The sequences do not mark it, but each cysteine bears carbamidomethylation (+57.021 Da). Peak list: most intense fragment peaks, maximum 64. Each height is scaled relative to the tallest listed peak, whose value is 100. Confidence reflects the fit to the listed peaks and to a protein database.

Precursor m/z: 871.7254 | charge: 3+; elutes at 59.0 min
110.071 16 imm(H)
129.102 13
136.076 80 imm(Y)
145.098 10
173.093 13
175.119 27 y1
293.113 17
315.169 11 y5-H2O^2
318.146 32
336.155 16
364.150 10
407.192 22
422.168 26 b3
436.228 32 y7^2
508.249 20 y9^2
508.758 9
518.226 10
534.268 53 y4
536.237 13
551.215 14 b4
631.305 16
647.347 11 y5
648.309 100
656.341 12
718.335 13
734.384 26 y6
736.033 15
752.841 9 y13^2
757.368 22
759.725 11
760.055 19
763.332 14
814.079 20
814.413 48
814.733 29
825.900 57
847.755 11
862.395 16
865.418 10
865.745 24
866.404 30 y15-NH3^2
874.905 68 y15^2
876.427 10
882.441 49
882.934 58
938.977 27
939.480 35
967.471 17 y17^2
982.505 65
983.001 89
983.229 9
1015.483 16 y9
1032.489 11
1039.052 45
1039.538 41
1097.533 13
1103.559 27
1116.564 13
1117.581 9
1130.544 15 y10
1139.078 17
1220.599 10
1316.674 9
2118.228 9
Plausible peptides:
1. (pyro)-QFYEEGKPFTCLDGSHSIPFDR (secure, 99%)
PTMs: cyclisation to pyroglutamate on the N-terminus
Elemental formula: C118H165N29O37S
Monoisotopic mass: 2612.1642 Da
Precursor error: -3.8 ppm
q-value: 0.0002
Order taken from the database: Q1-Y3, G6-K7, P8-F9, T10-L12, G14-S15, P19-D21

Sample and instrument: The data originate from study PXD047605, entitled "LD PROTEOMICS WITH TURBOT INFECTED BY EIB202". Species of origin: Scophthalmus maximus. The protease used was trypsin. The fragmentation method was HCD, and the measurements were made on Q Exactive HF.